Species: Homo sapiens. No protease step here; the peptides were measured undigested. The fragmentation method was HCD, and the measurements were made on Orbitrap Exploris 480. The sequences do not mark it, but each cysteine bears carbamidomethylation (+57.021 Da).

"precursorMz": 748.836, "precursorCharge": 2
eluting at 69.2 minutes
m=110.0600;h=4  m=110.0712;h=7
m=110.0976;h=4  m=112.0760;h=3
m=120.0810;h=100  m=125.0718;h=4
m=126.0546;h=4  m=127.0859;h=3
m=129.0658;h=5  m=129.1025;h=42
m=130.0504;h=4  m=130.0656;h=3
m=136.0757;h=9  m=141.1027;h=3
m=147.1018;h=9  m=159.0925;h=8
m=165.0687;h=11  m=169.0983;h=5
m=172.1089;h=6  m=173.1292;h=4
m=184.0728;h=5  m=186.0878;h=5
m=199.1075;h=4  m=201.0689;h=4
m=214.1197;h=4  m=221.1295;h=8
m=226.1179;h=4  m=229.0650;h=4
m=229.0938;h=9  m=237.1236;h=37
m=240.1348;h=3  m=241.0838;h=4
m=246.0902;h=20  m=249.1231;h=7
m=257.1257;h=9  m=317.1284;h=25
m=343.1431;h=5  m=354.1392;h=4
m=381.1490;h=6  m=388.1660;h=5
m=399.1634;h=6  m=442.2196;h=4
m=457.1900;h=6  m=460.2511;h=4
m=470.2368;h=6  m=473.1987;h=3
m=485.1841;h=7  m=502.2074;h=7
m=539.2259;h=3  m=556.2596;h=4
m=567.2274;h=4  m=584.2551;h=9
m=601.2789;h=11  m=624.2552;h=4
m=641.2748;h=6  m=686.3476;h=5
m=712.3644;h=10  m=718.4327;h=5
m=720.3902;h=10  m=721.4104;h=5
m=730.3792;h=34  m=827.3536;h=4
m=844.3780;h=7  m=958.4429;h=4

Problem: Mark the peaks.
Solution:
imm. F: 120.0810
imm. W: 159.0925
int. NA: 186.0878
int. NV: 214.1197
int. TF-CO: 221.1295
b2-NH3: 229.0650
int. NN: 229.0938
y2: 237.1236
b2: 246.0902
int. TF: 249.1231
int. NAA: 257.1257
b3: 317.1284
b4: 388.1660
b5-NH3: 485.1841
b5: 502.2074
b6-NH3: 584.2551
b6: 601.2789
b7-NH3: 641.2748
b8-NH3: 827.3536
b8: 844.3780

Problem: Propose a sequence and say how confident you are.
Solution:
  MNAANVGWNNSTFA (99%)

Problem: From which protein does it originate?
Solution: Macrophage migration inhibitory factor (MIF, P14174), residues 102 to 115.